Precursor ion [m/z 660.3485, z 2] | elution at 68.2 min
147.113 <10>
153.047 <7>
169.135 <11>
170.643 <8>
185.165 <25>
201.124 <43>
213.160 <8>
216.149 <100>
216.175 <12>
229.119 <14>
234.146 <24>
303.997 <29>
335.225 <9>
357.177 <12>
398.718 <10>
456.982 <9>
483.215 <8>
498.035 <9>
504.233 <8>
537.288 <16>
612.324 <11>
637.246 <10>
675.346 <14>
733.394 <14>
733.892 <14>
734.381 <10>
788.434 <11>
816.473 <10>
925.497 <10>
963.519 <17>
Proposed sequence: DIQM(+15.99)LQEVISK
ID confidence: secure, 99%
Alternatives: none found
Share of listed intensity explained: 27% | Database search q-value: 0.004 | Organism: Danio rerio | Neutral mass: 1318.682 Da | Residues the ladder does not order: D1-I2, M4-I9
Peak annotations: 201.124 -> a2 | 234.146 -> y2 | 963.519 -> y8 | 537.288 -> y9-H2O^2 | 229.119 -> b2 | 357.177 -> b3 | 147.113 -> y1

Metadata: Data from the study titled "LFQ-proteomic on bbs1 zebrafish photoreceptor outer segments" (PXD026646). The sample material stems from Danio rerio. Sample details: material: photoreceptor outer segments (retina); genotype: bbs1 knockout; time: adult, 5 months; extract: sucrose gradient enriched outer segments. The peptides come from proteins digested with trypsin. Fragmentation was carried out by HCD, with Q Exactive HF as the instrument.